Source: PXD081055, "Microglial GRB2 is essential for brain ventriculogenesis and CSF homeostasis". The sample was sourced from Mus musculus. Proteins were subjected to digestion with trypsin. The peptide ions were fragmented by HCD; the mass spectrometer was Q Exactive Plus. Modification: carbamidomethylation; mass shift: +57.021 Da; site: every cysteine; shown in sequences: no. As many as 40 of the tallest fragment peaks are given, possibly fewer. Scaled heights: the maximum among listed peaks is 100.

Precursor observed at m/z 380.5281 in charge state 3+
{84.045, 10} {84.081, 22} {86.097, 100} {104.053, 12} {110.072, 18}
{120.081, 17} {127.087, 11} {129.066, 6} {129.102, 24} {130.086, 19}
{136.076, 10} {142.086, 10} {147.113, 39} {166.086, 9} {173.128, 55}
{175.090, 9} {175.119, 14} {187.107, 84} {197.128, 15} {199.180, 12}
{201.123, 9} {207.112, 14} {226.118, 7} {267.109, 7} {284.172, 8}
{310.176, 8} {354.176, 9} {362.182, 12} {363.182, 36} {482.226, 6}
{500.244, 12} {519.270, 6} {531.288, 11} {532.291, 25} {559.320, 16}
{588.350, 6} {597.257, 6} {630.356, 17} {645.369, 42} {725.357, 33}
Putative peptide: DVSLPQSEHK (99%)
Modifications: none | Formula: C48H78N14O18 | Error: +0.5 ppm | Explained intensity: 64% | Bond coverage: 5 of 9 | Precursor neutral mass: 1138.562 Da | Order not fixed by the main ion series: D1-L4, P5-Q6
Ions assigned: 147.113 is y_1; 284.172 is y_2; 207.112 is y_3²⁺; 500.244 is y_4; 725.357 is y_6; 363.182 is y_6²⁺; 129.102 is y_1-H2O; 130.086 is y_1-NH3; 354.176 is y_6-H2O²⁺; 187.107 is a_2; 173.128 is int(SL-CO); 201.123 is int(SL); 226.118 is int(PQ); 267.109 is int(EH); 84.045 is E-H2O immonium; 84.081 is K-NH3 immonium; 86.097 is L/I immonium; 110.072 is H immonium